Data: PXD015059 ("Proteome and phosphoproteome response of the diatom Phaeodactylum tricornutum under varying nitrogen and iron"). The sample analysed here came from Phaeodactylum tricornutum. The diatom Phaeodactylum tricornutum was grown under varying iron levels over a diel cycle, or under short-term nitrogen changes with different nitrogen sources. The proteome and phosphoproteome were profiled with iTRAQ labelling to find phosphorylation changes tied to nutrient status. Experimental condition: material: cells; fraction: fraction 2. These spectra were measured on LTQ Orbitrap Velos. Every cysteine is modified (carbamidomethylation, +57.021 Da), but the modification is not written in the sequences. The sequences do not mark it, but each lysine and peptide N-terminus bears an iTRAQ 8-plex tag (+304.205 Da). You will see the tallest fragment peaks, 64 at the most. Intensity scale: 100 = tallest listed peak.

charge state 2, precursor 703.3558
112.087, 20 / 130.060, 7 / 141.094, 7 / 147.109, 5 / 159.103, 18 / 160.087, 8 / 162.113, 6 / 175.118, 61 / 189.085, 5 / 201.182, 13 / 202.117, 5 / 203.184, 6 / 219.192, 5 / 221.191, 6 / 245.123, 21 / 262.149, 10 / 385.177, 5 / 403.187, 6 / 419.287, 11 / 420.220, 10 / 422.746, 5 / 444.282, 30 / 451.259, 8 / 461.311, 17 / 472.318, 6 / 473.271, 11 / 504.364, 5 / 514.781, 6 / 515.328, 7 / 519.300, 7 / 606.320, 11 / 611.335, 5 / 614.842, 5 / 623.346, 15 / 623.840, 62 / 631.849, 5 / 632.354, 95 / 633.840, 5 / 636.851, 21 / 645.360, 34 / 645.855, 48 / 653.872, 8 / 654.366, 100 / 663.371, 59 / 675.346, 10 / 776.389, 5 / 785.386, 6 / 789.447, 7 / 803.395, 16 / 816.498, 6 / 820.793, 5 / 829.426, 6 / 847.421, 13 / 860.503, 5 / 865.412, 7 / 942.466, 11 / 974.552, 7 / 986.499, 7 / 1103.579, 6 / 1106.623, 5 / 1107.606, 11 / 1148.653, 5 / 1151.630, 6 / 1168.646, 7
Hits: {"RATS[Phospho]SVGTSR": "moderate, 75%", "RATSS[Phospho]VGTSR": "very low, 15%", "RAT[Phospho]SSVGTSR": "very low, 5%"}
The fragments leave the site open.
Measured neutral mass: 1404.697 Da
Explained peaks, assuming the first:
112.09	R-NH3 immonium
175.12	y1
245.12	y2-NH3
262.15	y2
403.19	y4-NH3
420.22	y4
461.31	b1
473.27	b7-H3PO4++
504.36	a2
515.33	b2-NH3
606.32	y6
654.37	p-H3PO4++
675.35	y7-H3PO4
776.39	y8-H3PO4
789.45	b5-H3PO4
847.42	y9-H3PO4
986.50	b6